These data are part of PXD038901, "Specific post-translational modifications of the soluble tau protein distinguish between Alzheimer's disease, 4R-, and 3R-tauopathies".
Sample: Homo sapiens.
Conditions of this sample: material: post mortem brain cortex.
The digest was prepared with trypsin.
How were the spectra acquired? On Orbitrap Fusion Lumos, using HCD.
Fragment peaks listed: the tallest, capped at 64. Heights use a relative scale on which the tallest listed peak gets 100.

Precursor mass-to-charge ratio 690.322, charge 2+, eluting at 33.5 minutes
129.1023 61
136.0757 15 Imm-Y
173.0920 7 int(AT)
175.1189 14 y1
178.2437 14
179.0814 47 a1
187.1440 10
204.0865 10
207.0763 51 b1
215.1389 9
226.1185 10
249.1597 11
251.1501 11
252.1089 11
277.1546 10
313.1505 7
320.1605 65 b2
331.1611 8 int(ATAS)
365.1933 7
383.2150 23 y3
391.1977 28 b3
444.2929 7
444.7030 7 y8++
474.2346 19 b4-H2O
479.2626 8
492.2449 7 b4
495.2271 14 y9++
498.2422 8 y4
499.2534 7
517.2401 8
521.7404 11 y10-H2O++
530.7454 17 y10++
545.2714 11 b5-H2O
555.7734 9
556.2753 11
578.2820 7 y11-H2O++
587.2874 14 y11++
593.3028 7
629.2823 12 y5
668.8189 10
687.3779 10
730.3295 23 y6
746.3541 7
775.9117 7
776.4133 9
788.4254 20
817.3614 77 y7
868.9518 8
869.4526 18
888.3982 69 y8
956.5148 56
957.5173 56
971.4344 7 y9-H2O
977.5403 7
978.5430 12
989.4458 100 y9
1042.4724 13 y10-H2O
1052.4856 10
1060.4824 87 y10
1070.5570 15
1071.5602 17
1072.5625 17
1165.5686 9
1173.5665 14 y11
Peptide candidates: {"[+43.0058]-YLATASTMDHAR": 0.90}
PTMs: carbamylation on the N-terminus
Chemical formula: C57H90N18O20S
Calculated mass: 1378.6299 Da
Explained intensity: 60%
Cleavages seen: 10 of 11
Source protein: Myelin basic protein (MBP, P02686)
Species: Homo sapiens
Measured neutral mass: 1378.629 Da
Order taken from the database: H10-A11